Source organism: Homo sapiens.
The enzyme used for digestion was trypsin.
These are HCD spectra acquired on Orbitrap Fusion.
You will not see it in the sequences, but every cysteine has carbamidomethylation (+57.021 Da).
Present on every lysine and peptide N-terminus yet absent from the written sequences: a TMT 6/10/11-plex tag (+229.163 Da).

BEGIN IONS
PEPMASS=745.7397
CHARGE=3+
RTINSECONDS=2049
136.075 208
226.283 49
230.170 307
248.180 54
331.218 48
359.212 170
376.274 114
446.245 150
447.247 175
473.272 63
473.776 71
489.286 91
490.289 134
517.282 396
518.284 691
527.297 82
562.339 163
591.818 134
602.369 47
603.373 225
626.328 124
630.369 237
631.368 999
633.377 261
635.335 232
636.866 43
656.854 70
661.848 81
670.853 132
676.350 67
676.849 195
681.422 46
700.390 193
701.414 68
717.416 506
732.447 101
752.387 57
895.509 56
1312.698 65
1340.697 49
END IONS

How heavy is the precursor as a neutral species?
2234.197 Da, from (m/z − 1.00728) × 3.

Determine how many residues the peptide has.
Number of residues: 17.

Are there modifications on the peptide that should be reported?
No, none to report.

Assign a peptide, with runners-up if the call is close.
  RLGAAPEEESAYVAGEK 0.99

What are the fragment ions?
- Imm-Y, 136.08
- whole tag, 230.17
- y1, 376.27
- b8++, 527.30
- y3, 562.34
- b9++, 591.82
- b10-H2O++, 626.33
- y4, 633.38
- b10++, 635.34
- b11-H2O++, 661.85
- b11++, 670.85
- b5-NH3, 681.42
- y5, 732.45
- b12++, 752.39
- y6, 895.51
- a11, 1312.70
- b11, 1340.70

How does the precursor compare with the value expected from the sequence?
The computed m/z is 745.7389; the error is therefore +1.1 ppm.

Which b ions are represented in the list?
b8, b9, b10, b11 and b12.

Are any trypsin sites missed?
1, located after R1.